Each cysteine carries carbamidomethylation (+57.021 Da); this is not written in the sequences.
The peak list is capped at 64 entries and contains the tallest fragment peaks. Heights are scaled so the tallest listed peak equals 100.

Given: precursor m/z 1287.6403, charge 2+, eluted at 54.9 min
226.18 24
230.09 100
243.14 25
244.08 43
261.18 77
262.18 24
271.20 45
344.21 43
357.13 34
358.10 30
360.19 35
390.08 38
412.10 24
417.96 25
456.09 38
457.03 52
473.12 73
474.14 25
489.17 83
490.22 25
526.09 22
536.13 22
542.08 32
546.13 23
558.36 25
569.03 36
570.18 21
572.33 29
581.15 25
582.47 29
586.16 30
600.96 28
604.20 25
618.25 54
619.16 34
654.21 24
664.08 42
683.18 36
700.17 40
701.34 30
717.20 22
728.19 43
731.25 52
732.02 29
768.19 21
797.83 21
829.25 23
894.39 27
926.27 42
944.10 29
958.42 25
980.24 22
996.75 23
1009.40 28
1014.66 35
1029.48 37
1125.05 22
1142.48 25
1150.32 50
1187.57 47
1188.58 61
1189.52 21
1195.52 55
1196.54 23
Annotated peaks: y2 +NK = 261.18 | y3 +V = 360.19 | y4 +E = 489.17 | y5 +E = 618.25 | y6 +L = 731.25 | y8 +NI = 958.42 | y10 +ND = 1187.57 | b2 +TQ = 230.09 | b3 +N = 344.21 | b4 +E = 473.12 | b5 +I = 586.16 | b9 = 1014.66 | y2-H2O = 243.14 | b4-NH3 = 456.09 | b6-H2O = 683.18 | b8-NH3 = 926.27 | a5 = 558.36 | b4 M+1 = 474.14 | y4 M+1 = 490.22
Possible identities: {"TQNEIDNQAIFINDNILEEVNK": "99%"}
Chemical formula: C110H176N30O41 | Mass error: +2.0 ppm | Share of listed intensity explained: 39% | Backbone bonds with an ion: 12 of 21 | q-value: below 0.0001 | Taxon: Bacillus subtilis | Neutral mass: 2573.266 Da | Stretches of unproven order: T1-Q2, D6-A9, I10-I12, N13-D14, N15-I16, N21-K22

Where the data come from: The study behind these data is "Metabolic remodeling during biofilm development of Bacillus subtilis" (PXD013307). Sample: Bacillus subtilis subsp. subtilis NCIB 3610 = ATCC 6051 = DSM 10. Digest: trypsin. Fragmentation | HCD. Expect fragment mass errors of up to 0.5 m/z.